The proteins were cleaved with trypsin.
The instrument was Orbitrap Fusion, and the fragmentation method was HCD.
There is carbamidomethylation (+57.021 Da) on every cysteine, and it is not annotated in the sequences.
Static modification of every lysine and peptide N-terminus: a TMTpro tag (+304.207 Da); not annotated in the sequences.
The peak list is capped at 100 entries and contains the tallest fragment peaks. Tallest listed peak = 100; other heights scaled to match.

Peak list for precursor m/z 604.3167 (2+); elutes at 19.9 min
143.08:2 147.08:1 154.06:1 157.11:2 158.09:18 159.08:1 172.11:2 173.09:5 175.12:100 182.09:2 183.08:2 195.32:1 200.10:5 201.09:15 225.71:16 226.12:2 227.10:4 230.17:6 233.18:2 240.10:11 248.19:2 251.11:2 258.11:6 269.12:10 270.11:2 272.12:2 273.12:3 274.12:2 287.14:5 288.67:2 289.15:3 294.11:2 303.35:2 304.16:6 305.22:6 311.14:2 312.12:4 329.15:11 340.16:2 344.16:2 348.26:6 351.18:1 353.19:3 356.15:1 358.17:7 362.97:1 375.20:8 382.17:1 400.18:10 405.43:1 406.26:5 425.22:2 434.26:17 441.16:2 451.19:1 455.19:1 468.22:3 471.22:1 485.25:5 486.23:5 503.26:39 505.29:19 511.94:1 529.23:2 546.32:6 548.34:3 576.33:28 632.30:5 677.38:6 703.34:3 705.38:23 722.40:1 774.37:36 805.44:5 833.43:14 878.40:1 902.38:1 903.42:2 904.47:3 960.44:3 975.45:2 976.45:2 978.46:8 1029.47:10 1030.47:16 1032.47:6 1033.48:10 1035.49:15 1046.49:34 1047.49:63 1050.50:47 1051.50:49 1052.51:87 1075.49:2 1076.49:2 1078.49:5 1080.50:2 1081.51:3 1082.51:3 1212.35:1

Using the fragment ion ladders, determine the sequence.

The neutral mass calculated from the precursor m/z 604.3167 and charge 2+ is 1206.619 Da.

In the y series, reading runs from the C-terminus and begins at water plus a proton (19.018):
y1 175.12: +156.10 = R
y2 304.16: +129.04 = E
y3 375.20: +71.04 = A
y4 503.26: +128.06 = Q
y5 632.30: +129.04 = E
y6 703.34: +71.04 = A
y7 774.37: +71.03 = A
MH+ exceeds the last y ion by 433.26, corresponding to E with the terminal +304.21

b series | from N-terminus | start H+ (1.007):
b1 434.26: +433.25 = E with the terminal +304.21
b2 505.29: +71.03 = A
b3 576.33: +71.04 = A
b4 705.38: +129.05 = E
b5 833.43: +128.05 = Q
b6 904.47: +71.04 = A
Spacing between the final b ion and MH+ minus water: 285.15 = possibly E + R, or V + W

Spectrum assigned to EAAEQAER (calc. 1206.617 Da).

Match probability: 99%
What each peak is:
| m/z | ion |
|---|---|
| 157.11 | y1-H2O |
| 158.09 | y1-NH3 |
| 175.12 | y1 |
| 272.12 | int. AAE |
| 287.14 | y2-NH3 |
| 304.16 | y2 |
| 305.22 | intact tag |
| 311.14 | int. AEQ-H2O |
| 329.15 | int. AEQ |
| 358.17 | y3-NH3 |
| 375.20 | y3 |
| 400.18 | int. AAEQ |
| 406.26 | a1 |
| 434.26 | b1 |
| 485.25 | y4-H2O |
| 486.23 | y4-NH3 |
| 503.26 | y4 |
| 505.29 | b2 |
| 548.34 | a3 |
| 576.33 | b3 |
| 632.30 | y5 |
| 677.38 | a4 |
| 703.34 | y6 |
| 705.38 | b4 |
| 774.37 | y7 |
| 805.44 | a5 |
| 833.43 | b5 |
| 904.47 | b6 |